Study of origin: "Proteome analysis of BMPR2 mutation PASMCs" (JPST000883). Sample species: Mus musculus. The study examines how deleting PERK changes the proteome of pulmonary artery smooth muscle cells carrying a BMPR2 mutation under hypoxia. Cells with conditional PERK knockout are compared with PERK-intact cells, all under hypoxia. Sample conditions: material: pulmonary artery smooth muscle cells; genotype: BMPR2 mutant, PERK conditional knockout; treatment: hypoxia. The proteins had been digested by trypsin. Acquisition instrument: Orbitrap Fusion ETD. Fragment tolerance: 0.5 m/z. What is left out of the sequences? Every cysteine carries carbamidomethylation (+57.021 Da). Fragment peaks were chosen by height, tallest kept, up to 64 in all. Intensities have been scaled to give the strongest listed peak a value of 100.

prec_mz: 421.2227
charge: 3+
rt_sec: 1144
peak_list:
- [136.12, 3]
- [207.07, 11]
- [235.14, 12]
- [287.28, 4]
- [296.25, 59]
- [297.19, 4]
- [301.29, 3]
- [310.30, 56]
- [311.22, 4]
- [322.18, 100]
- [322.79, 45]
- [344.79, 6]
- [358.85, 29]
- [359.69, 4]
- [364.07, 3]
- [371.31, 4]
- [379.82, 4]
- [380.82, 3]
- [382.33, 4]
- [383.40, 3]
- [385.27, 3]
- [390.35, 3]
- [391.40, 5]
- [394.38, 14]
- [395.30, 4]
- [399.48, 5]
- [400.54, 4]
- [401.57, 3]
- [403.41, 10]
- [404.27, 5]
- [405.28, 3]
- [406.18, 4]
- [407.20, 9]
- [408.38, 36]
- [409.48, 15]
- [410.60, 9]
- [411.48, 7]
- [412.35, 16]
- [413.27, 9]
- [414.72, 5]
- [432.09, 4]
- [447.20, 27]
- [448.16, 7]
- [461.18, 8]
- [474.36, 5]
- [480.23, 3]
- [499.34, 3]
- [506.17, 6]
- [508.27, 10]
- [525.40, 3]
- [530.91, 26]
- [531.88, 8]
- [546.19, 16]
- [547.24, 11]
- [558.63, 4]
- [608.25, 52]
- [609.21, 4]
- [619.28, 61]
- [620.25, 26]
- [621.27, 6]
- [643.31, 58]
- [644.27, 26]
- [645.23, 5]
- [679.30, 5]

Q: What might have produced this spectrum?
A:
  GYREIPVGNEK [almost certain]

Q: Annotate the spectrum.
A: y6^2+ = 322.18, b5 = 619.28, y6 = 643.31, b5^2+ = 310.30, b7^2+ = 408.38, b6^2+ = 358.85, y4 = 447.20, b5 13C = 620.25, y6 13C = 644.27, y5 = 546.19, y4 13C = 448.16, b4 = 506.17, imm. Y = 136.12